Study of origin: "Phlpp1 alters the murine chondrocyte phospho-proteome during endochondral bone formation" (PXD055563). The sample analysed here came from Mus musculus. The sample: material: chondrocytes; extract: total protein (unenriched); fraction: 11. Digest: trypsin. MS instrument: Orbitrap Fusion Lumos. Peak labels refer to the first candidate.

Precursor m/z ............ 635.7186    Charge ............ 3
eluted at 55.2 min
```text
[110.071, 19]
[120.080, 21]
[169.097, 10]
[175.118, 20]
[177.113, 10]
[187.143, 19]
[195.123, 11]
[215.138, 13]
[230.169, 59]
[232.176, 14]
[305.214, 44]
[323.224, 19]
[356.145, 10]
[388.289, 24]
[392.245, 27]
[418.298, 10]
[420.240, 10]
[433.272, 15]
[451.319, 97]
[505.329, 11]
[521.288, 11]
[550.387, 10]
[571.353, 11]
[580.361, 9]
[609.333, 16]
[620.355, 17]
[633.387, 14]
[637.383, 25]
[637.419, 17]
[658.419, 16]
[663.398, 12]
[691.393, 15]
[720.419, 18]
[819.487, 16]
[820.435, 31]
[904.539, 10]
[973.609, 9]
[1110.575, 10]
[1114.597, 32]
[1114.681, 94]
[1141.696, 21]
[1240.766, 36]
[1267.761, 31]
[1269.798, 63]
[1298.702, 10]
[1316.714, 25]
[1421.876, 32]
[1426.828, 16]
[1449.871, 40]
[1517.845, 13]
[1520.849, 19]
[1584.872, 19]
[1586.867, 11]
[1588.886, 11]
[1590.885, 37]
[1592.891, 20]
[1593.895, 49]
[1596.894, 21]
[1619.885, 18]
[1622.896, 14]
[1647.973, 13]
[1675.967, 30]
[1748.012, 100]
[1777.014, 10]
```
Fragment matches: {"intact tag": 305.214, "b1": 418.298, "y1": 451.319, "y2": 580.361, "y3-17": 620.355, "y3": 637.383, "b3-17": 658.419, "b11^2+": 663.398, "y6": 904.539}
Possible peptides:
1. (tmtpro)-LTRPAASPAVGEK(tmtpro) (prob. 90%)
Molecular formula: C72[13C]14H147N19[15N]4O24 | Calculated monoisotopic mass: 1904.1340 Da | Bonds covered: 5 of 12 | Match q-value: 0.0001 | Source protein: CLK4-associating serine/arginine rich protein (Clasrp, Q8CFC7) | Residues: 535-547 | Precursor neutral mass: 1904.134 Da